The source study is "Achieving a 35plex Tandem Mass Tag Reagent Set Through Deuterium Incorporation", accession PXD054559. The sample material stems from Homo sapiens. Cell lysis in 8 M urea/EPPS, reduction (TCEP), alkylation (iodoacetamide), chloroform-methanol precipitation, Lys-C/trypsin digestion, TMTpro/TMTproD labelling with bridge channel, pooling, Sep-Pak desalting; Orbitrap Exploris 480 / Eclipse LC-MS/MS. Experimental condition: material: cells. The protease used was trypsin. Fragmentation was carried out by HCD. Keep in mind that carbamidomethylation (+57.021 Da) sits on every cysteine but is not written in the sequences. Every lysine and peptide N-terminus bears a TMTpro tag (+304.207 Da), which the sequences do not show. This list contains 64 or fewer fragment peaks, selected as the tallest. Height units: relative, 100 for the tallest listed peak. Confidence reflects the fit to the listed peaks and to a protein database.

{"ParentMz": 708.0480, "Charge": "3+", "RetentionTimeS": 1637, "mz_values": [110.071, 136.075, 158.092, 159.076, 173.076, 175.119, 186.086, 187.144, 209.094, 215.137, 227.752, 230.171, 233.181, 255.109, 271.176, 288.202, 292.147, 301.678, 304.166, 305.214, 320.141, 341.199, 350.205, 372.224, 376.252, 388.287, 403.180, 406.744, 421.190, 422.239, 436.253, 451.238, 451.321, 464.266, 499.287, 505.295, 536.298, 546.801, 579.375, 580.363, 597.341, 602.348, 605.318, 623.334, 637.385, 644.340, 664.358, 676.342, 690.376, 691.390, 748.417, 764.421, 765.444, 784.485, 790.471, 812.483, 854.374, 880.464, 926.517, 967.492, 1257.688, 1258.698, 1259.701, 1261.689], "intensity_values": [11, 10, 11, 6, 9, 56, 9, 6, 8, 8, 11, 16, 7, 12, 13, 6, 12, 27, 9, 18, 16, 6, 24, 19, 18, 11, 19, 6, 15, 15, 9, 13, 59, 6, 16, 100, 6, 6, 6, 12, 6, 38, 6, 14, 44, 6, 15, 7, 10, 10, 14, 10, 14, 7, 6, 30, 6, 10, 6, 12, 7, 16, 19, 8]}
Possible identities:
1. AEPPLNASASDQGEK [99%]
PTMs: only the fixed ones
Molecular formula: C78[13C]14H150N20[15N]4O32
Error: +1.1 ppm
Bonds covered: 9 of 14
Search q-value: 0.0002
From protein: Hypoxia up-regulated protein 1 (HYOU1, Q9Y4L1)
Location: 926-940
Peaks accounted for: b2 (505.30) | y1 (451.32) | y3 (637.39) | b3 (602.35) | b5 (812.48) | b1 (376.25) | intact tag (305.21) | int(PPLN) (422.24) | y4-NH3 (748.42) | y4 (765.44) | y2 (580.36) | y5 (880.46) | a5 (784.49)